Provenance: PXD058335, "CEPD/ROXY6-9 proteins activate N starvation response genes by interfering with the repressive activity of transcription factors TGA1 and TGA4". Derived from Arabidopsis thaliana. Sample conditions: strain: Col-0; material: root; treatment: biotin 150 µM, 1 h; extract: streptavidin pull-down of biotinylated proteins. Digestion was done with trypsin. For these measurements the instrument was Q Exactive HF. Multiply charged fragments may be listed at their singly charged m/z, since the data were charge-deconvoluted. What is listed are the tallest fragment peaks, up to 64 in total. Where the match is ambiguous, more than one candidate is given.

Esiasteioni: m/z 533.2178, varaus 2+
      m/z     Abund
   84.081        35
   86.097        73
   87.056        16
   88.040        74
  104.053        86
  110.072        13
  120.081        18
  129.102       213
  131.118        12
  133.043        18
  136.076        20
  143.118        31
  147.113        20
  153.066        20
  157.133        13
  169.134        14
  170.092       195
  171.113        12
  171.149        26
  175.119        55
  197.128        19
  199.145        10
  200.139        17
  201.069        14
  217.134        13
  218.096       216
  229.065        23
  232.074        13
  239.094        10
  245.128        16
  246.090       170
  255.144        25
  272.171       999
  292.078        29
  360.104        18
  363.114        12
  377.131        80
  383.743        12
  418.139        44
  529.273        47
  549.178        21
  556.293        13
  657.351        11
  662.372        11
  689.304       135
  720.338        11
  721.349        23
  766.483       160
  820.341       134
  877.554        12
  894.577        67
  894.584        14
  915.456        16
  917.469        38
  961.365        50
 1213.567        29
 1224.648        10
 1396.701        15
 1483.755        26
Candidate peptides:
- NMMC[+57.0215]AADPR, high, 99%
Modifications: carbamidomethylation on C4 | Elemental formula: C40H68N14O14S3 | Calculated monoisotopic mass: 1064.4202 Da | Share of listed intensity explained: 62% | Precursor neutral mass: 1064.421 Da | Residues the ladder does not order: N1-M2, A5-D7
Identified fragments:
- 87.056: a1
- 88.040: imm D
- 104.053: imm M
- 133.043: imm C(cam)
- 175.119: y1
- 218.096: a2
- 229.065: b2-NH3
- 232.074: internal C[+57.0215]A
- 246.090: b2
- 255.144: y2-NH3
- 272.171: y2
- 292.078: internal MC[+57.0215]
- 360.104: b3-NH3
- 363.114: internal MC[+57.0215]A
- 377.131: b3
- 418.139: internal C[+57.0215]AAD
- 529.273: y5
- 689.304: y6
- 820.341: y7